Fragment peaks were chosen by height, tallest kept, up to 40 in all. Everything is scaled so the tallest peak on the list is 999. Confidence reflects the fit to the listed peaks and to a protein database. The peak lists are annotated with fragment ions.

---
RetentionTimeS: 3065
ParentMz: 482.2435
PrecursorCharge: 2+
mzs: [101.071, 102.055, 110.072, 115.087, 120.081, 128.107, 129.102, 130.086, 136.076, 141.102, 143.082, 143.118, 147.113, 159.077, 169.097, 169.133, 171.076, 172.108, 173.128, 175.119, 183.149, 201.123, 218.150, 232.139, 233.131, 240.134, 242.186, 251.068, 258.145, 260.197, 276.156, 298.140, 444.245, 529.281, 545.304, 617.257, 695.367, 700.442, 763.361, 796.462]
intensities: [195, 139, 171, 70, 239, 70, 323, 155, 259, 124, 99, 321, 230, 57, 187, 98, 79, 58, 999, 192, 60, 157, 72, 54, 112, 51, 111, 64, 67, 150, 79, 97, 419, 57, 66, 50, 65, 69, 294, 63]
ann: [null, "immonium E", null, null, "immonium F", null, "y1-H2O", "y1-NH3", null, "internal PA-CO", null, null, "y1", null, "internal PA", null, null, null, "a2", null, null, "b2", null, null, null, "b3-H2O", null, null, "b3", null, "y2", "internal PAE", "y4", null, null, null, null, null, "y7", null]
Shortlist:
  SIGFDPAEK, probability 99%
Theoretical neutral mass: 962.4709 Da
Explained intensity: 57%
Cleavages seen: 5 of 8
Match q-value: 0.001
Observed mass: 962.472 Da
Cleavage: one end was not made by the enzyme
Residues whose order the peaks leave open: S1-I2, F4-D5, P6-A7

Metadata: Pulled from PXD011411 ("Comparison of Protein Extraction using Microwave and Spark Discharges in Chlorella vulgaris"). Source species: Chlorella vulgaris. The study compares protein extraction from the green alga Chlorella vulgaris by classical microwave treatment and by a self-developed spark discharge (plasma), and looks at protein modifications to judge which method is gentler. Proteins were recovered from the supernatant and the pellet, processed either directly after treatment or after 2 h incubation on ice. The sample: material: whole cells; treatment: spark discharge; extract: pellet; time: directly processed. Digested with trypsin. Instrument: Q Exactive (fragmentation by HCD).